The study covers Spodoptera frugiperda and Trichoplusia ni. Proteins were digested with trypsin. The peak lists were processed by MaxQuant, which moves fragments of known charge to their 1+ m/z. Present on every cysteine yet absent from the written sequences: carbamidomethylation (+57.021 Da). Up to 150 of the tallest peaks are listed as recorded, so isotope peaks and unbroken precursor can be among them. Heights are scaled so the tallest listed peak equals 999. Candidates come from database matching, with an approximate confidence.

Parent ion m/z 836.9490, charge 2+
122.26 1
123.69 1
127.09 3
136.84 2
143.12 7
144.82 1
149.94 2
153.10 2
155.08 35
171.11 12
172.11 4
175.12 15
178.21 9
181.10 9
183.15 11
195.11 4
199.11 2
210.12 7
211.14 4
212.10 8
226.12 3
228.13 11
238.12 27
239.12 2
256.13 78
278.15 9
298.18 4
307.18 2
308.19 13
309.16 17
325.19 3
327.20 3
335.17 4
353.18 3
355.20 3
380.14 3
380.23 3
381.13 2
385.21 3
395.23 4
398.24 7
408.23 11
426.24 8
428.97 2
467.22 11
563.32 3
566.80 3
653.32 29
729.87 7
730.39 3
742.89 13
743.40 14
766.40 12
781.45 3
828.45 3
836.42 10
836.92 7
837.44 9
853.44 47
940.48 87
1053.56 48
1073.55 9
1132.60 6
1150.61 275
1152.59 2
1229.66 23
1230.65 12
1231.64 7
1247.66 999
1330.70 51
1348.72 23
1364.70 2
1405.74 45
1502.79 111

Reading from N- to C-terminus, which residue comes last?
R, that is, arginine.

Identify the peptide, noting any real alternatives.
VAPGTPPLSSISVYER, very high

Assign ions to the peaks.
mz,ion
1247.66,y11
1150.61,y10
1502.79,y14
940.48,y8
256.13,PGT internal
1330.70,y12-18
1053.56,y9
853.44,y7
1405.74,y13
155.08,PG internal
653.32,y5
238.12,PGT-18 internal
1348.72,y12
1229.66,y11-18
175.12,y1
743.40,y14-18^2 iso1
742.89,y14-18^2
308.19,PPL internal
171.11,b2
1230.65,y11-17
766.40,y6
467.22,y3
183.15,PL-28 internal
408.23,b5-18
181.10,TP-18 internal
426.24,b5
143.12,a2
398.24,a5
1132.60,y10-18
195.11,PP internal
211.14,PL internal
395.23,PPLS internal
298.18,PLS internal
353.18,PGTP internal
385.21,PLSS internal
226.12,APG internal
566.80,y10-18^2
127.09,PG-28 internal
325.19,b4
563.32,PGTPPL internal
153.10,b2-18
307.18,b4-18
239.12,PGT-18 internal iso1
199.11,TP internal

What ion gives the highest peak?
It is y11 at m/z 1247.66: the last 11 residues (PPLSSISVYER), charge 1+.

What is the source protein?
Nuclear pore complex protein Nup160 (LOC113501404, A0A7E5WC87, Trichoplusia ni), residues 94 to 109.

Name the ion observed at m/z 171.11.
m/z 171.11 is assigned as b2, that is, the first 2 residues (VA), charge 1+.

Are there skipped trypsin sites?
Zero.